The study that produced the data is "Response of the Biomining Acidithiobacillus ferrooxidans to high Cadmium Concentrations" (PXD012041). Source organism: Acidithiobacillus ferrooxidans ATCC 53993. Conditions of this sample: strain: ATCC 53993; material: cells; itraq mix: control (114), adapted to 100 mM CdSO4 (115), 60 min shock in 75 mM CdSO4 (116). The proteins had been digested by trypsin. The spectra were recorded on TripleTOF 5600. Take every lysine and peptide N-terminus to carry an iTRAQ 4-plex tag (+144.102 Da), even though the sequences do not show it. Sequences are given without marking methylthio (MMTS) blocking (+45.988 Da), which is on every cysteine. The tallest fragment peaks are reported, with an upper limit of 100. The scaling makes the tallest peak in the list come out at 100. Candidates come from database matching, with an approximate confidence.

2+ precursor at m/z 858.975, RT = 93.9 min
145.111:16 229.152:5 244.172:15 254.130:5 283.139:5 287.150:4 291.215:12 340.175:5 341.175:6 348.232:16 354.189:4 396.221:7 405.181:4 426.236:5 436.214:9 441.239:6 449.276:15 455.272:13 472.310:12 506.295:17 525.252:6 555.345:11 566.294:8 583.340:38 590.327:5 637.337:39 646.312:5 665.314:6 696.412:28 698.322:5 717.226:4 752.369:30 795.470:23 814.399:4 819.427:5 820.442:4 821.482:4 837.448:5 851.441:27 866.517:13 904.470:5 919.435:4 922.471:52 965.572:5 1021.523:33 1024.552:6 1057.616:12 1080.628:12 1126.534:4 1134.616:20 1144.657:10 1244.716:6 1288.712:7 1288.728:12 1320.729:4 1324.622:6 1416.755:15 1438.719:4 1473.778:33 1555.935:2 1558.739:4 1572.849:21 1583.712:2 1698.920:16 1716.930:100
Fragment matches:
922.471: y8+
637.337: y5+
583.340: b5+
1473.778: y14+
1021.523: y9+
752.369: y6+
696.412: b6+
851.441: y7+
795.470: b7+
1134.616: y10+
506.295: y4+
348.232: y2+
1416.755: y13+
449.276: y3+
244.172: b1+
866.517: b8+
455.272: b4+
1080.628: b10+
291.215: y1+
566.294: b5-NH3+
396.221: int PGQL
904.470: y8-H2O+
283.139: int PGQ
965.572: b9+
Peptide call: VGPGQLVAVDMGTGK (secure, 99%)
Modified residues: only the fixed ones | Formula: C69[13C]6H129N19[15N]2O22S | Matched intensity: 57% | Bonds covered: 13 of 14 | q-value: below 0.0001 | Species: Acidithiobacillus ferrooxidans | Precursor neutral mass: 1715.935 Da | Order not shown by the fragments: P3-G4